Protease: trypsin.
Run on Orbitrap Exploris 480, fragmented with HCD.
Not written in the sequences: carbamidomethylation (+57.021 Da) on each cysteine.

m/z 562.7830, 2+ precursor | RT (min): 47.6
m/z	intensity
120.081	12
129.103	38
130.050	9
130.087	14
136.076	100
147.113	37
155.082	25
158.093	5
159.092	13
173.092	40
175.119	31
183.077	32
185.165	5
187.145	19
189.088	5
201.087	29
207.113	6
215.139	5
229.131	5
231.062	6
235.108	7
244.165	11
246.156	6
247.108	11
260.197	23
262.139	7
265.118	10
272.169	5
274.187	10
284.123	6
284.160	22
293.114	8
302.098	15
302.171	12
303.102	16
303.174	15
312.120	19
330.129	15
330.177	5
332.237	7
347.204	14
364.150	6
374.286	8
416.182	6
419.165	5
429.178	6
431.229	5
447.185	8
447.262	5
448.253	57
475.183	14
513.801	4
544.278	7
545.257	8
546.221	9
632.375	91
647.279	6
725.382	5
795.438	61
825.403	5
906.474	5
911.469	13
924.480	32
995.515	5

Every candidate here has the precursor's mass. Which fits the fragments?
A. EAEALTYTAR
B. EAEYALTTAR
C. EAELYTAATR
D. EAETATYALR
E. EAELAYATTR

Final answer: B, EAEYALTTAR. In terms of matched b and y ions, the counts are 8 for A, 10 for B, 7 for C, 6 for D and 7 for E.

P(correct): 99%
Annotated peaks: 136.076 is immonium Y, 158.093 is y1-NH3, 173.092 is a2, 175.119 is y1, 183.077 is b2-H2O, 187.145 is internal LT-CO, 201.087 is b2, 207.113 is internal YA-CO, 215.139 is internal LT, 229.131 is y2-NH3, 235.108 is internal YA, 246.156 is y2, 265.118 is internal EY-CO, 272.169 is y5-H2O^2, 293.114 is internal EY, 312.120 is b3-H2O, 330.129 is b3, 330.177 is y3-NH3, 347.204 is y3, 364.150 is internal AEY, 431.229 is y4-NH3, 448.253 is y4, 475.183 is b4-H2O, 546.221 is b5-H2O, 632.375 is y6, 795.438 is y7, 906.474 is y8-H2O, 924.480 is y8, 995.515 is y9